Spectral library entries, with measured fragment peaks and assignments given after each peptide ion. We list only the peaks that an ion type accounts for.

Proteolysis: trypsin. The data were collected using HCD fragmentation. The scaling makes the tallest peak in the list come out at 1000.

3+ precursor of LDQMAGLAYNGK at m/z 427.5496
(101.072,1000) <immonium Q>
(104.053,303) <immonium M>
(129.103,478) <y1-H2O>
(130.087,226) <y1-NH3>
(136.076,759) <immonium Y>
(147.113,388) <y1>
(186.123,94) <y2-H2O>
(201.123,159) <a2>
(204.135,624) <y2>
(229.118,140) <b2>
(242.150,139) <internal AGL>
(260.107,147) <internal MAG>
(301.151,288) <y3-NH3>
(318.178,656) <y3>
(357.177,634) <b3>
(375.134,76) <internal DQM>
(464.214,151) <y4-NH3>
(481.241,554) <y4>
(488.217,126) <b4>
(535.254,81) <y5-NH3>
(552.279,951) <y5>
(616.277,112) <b6>
(665.361,64) <y6>
(722.384,166) <y7>
Conf.: near certain, 99%